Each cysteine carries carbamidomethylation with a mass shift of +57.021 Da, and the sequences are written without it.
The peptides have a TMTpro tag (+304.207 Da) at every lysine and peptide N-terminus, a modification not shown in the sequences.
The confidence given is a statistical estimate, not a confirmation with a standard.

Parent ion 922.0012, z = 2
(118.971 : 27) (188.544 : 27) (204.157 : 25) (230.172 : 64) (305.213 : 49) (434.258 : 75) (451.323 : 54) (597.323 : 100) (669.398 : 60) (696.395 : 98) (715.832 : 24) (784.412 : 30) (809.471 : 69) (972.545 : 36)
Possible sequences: {"EYVLYSDSMK": 0.99}
Molecular formula: C71[13C]14H133N13[15N]4O25S | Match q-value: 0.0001 | From protein: Sorting nexin-30 (Snx30, Q8CE50) | Protein positions: 329-338 | Taxon: Mus musculus
Interpreted peaks: 305.213 intact tag, 434.258 b1+, 451.323 y1+, 597.323 b2+, 669.398 y3+, 696.395 b3+, 784.412 y4+, 809.471 b4+, 972.545 b5+

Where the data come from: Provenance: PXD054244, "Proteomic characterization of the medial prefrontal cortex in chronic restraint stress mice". The sample analysed here came from Mus musculus. Sample conditions: material: medial prefrontal cortex. The enzyme used for digestion was trypsin. The measurements were made on Orbitrap Fusion Lumos.